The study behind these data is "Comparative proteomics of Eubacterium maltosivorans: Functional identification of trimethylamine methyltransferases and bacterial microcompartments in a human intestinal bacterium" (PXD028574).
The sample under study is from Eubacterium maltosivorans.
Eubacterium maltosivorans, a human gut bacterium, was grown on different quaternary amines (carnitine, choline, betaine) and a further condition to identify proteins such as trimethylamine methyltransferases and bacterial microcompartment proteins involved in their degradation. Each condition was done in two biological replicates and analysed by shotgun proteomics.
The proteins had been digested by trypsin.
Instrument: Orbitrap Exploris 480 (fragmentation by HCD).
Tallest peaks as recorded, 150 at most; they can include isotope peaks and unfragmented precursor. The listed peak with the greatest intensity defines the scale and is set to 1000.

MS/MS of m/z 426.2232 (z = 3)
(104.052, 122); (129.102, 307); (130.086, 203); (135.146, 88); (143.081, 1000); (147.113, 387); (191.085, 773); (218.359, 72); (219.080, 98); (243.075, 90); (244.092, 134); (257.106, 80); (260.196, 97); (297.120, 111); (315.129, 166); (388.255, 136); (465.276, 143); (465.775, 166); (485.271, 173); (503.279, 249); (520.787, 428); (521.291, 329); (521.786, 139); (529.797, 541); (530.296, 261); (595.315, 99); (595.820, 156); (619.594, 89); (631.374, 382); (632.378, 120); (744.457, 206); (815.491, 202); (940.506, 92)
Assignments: imm M = 104.052, y1-H2O = 129.102, y1-NH3 = 130.086, y1 = 147.113, a2 = 191.085, b2 = 219.080, internal-EN = 244.092, y2 = 260.196, internal-ENA-H2O = 297.120, internal-ENA = 315.129, y4 = 388.255, y9++ = 465.276, y9++ 13C = 465.775, y5-H2O = 485.271, y5 = 503.279, y10-H2O++ = 520.787, y10-H2O++ 13C = 521.291, y10++ = 529.797, y10++ 13C = 530.296, y11++ = 595.315, y6 = 631.374, y6 13C = 632.378, y7 = 744.457, y8 = 815.491
Candidate sequences:
1. SMENALKDGALK (prob. 99%)
Modified residues: none
Precursor mass error: -1.2 ppm
Intensity explained: 76%
Bonds covered: 10 of 11
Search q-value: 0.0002
From protein: 3-oxoacyl-[acyl-carrier-protein] synthase 2 (fabF, A0A4P9C408)
Protein positions: 280-291
Taxon: Eubacterium maltosivorans
Observed mass: 1275.648 Da
Order not fixed by the main ion series: G9-A10